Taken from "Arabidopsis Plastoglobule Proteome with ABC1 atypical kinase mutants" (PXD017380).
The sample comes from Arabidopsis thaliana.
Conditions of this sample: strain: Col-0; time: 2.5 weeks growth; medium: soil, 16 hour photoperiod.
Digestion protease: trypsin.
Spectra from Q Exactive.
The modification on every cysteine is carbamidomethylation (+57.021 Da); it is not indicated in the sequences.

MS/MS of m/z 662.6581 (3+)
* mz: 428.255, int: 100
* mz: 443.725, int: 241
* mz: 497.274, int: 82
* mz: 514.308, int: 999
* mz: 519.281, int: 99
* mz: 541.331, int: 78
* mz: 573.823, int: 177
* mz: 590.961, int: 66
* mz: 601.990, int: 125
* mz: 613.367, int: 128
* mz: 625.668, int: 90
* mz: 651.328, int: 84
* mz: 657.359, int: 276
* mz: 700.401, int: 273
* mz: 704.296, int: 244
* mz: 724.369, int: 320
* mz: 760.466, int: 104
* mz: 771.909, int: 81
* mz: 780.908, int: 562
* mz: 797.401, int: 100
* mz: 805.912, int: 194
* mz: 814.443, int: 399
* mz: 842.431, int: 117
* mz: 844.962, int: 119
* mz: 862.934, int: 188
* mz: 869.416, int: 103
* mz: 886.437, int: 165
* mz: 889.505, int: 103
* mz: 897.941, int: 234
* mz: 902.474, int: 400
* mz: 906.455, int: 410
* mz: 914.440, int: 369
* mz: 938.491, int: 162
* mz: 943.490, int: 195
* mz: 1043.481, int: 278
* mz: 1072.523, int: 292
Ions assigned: y5 = 514.308, y6 +V = 613.367, y7 +S = 700.401, y8 +N = 814.443, y9 +E = 943.490, y10 +E = 1072.523, y15²⁺ = 805.912, y16²⁺ +N = 862.934, y17²⁺ +S = 906.455, b7 = 704.296, b9 +PL = 914.440, b10 +E = 1043.481, y5-NH3 = 497.274, y17-NH3²⁺ = 897.941, a9 = 886.437
Interpretation: SSSNGRDPLEENSVPNGVK, secure, 99%
Modified residues: none
Explained intensity: 56%
Bonds covered: 10 of 18
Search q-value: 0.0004
Protein's organism: Arabidopsis thaliana
Observed mass: 1984.952 Da
Residues whose order the peaks leave open: G5-D7, P8-L9, P15-K19